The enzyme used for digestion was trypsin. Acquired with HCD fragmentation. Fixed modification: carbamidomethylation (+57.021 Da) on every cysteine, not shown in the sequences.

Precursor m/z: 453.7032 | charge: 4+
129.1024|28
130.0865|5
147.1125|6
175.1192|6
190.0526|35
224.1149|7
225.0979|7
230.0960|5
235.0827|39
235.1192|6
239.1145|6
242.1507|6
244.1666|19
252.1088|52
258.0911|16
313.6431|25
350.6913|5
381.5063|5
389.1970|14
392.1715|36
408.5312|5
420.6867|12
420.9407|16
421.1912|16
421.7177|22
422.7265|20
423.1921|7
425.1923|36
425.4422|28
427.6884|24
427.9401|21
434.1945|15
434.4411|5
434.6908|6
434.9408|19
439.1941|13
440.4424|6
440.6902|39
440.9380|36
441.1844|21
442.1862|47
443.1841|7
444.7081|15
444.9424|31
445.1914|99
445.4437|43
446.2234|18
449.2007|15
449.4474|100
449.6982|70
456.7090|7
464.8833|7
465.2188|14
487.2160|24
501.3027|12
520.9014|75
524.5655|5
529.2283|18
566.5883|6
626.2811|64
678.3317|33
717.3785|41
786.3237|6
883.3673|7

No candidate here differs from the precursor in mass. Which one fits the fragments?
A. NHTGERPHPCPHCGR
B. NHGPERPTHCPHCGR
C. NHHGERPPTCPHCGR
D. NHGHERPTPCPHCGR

NHTGERPHPCPHCGR (A). Count the b and y ions that match: 14 for A, 9 for B, 9 for C and 12 for D.

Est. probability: 99%
Explained peaks: p-NH3++++ at 449.4474; y13+++ at 520.9014; p-NH3++++ 13C at 449.6982; y5 at 626.2811; b2 at 252.1088; y7++ at 442.1862; b2-NH3 at 235.0827; y10+++ at 425.1923; y3 at 392.1715; y5++ at 313.6431; y12+++ at 487.2160; y4 at 529.2283; p-H2O++++ at 449.2007; b8++ at 465.2188; y7 at 883.3673; a2 at 224.1149; b8-NH3++ at 456.7090; y14+++ at 566.5883; y1 at 175.1192; y6 at 786.3237